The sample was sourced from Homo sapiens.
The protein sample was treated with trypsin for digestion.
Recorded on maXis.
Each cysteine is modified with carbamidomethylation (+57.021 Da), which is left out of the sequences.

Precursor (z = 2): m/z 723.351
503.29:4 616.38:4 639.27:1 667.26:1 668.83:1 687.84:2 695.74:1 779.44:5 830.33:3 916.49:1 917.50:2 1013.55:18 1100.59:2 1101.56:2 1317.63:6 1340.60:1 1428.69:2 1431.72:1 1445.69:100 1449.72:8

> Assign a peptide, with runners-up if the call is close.
AGGCSPHYILNTR
ID confidence: 99%

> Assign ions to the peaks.
- 503.29: y4
- 616.38: y5
- 639.27: a7
- 667.26: b7
- 687.84: y12^2
- 779.44: y6
- 830.33: b8
- 916.49: y7
- 1013.55: y8
- 1100.59: y9
- 1317.63: y11
- 1445.69: p

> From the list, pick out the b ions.
b7 and b8.

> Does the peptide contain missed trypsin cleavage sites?
Zero.

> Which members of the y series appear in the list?
y4, y5, y6, y7, y8, y9, y11 and y12.

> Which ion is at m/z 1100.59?
Ion y9 is the peak at m/z 1100.59: the last 9 residues (SPHYILNTR), charge 1+.